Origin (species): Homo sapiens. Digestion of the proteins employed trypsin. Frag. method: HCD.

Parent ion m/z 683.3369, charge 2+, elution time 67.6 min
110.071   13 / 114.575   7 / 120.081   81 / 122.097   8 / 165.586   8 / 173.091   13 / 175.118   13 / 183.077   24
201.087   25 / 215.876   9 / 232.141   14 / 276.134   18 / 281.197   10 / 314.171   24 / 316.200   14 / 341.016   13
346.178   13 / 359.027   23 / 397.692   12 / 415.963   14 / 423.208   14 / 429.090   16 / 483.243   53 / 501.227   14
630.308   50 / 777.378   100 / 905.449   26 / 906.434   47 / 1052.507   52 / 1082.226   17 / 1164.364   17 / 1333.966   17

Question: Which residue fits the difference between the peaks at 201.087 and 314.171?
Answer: Gap 113.084: leucine or isoleucine (L/I), residue mass 113.084.

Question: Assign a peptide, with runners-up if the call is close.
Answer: EALFQFFHNGR
Confidence: high, 99%

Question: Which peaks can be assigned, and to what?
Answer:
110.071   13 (imm H) / 114.575   7 (?) / 120.081   81 (imm F) / 122.097   8 (?) / 165.586   8 (?) / 173.091   13 (a2) / 175.118   13 (y1) / 183.077   24 (b2-H2O)
201.087   25 (b2) / 215.876   9 (?) / 232.141   14 (y2) / 276.134   18 (internal FQ) / 281.197   10 (?) / 314.171   24 (b3) / 316.200   14 (?) / 341.016   13 (?)
346.178   13 (y3) / 359.027   23 (?) / 397.692   12 (?) / 415.963   14 (?) / 423.208   14 (?) / 429.090   16 (?) / 483.243   53 (y4) / 501.227   14 (?)
630.308   50 (y5) / 777.378   100 (y6) / 905.449   26 (y7) / 906.434   47 (?) / 1052.507   52 (y8) / 1082.226   17 (?) / 1164.364   17 (?) / 1333.966   17 (?)

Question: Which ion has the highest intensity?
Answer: For m/z 777.378, the assignment is y6: the last 6 residues (FFHNGR), charge 1+.

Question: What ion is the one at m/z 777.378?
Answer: That's y6 at m/z 777.378, in other words the last 6 residues (FFHNGR), charge 1+.